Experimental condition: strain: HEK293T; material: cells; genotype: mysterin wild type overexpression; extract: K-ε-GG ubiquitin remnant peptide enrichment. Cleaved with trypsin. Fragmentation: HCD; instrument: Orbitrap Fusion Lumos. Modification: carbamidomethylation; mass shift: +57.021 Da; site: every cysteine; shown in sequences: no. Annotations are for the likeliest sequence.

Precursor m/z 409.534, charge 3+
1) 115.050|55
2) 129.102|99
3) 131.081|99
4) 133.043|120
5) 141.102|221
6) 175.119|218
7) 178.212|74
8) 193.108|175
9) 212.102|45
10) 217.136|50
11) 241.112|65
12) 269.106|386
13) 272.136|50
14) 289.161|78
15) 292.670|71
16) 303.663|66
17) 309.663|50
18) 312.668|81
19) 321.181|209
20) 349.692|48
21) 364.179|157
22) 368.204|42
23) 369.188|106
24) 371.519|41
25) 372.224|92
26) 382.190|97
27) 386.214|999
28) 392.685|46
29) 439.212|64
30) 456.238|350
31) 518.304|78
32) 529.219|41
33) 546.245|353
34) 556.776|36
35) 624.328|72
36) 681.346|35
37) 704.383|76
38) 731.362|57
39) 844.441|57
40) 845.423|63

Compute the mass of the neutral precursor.
That works out to 1225.580 Da: (m/z − 1.00728) × 3.

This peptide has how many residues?
Length: 9 residues.

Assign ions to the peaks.
  175.119 y1
  289.161 y2
  386.214 y3
  546.245 y4
  269.106 b2
  382.190 b3
  439.212 b4
  681.346 b5
  272.136 y2-NH3
  368.204 y3-H2O
  369.188 y3-NH3
  529.219 y4-NH3
  364.179 b3-H2O
  241.112 a2
  212.102 int(PN)
  133.043 Imm-C(cam)

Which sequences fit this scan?
1) HMLGK(+114.04)CPNR, probability 99%

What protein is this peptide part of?
Zinc finger CCCH-type antiviral protein 1-like (ZC3HAV1L, Q96H79), residues 111 to 119.

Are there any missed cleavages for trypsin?
No missed cleavages.

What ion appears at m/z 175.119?
That peak, m/z 175.119, is y1: the last residue (R), charge 1+.